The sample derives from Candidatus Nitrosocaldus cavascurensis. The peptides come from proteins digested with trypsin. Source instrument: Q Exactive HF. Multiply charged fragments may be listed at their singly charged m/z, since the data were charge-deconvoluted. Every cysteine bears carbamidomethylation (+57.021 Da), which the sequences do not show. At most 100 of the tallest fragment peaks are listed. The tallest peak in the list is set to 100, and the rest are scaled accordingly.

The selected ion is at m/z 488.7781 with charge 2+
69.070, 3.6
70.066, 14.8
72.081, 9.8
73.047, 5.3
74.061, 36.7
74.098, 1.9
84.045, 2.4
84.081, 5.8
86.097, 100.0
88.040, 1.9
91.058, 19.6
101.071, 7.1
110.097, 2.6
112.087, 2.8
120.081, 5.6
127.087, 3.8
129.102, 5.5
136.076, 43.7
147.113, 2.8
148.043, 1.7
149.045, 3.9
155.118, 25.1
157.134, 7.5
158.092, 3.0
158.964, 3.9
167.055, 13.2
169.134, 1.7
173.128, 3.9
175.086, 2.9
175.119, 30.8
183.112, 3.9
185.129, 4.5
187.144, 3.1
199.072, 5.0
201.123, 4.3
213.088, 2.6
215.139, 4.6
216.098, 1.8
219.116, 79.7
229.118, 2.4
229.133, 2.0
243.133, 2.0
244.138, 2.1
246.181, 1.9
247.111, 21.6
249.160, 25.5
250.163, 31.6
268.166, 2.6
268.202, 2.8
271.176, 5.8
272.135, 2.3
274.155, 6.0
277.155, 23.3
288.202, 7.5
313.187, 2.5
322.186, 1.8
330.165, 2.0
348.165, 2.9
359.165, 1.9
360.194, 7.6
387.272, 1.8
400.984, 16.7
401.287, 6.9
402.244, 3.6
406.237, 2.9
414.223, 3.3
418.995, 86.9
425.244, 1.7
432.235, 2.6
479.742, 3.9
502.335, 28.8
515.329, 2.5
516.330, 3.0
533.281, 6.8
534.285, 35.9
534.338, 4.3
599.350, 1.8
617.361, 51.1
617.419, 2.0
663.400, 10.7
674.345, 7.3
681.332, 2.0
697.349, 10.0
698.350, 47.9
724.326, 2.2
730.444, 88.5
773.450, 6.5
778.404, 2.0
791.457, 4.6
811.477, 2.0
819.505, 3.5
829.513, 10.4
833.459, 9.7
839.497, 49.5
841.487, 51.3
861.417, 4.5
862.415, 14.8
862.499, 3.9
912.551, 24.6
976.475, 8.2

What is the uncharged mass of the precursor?
The value is 975.542 Da, the product of (m/z − 1.00728) and 2.

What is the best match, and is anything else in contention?
M[Oxidation]VIDTILR, probability 99%

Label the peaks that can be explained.
175.119	y1
288.202	y2
401.287	y3
502.335	y4
617.361	y5
730.444	y6
829.513	y7
247.111	b2
360.194	b3
158.092	y1-17
271.176	y2-17
599.350	y5-18
183.112	b2-64
219.116	a2
330.165	internal IDT
72.081	V immonium
74.061	T immonium
86.097	L/I immonium
88.040	D immonium
112.087	R-17 immonium

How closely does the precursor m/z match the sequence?
Calculated m/z: 488.7784; error: -0.7 ppm.

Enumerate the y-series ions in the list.
y1, y2, y3, y4, y5, y6 and y7.

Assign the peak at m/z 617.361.
Peak m/z 617.361 -> y5: the last 5 residues (DTILR), charge 1+.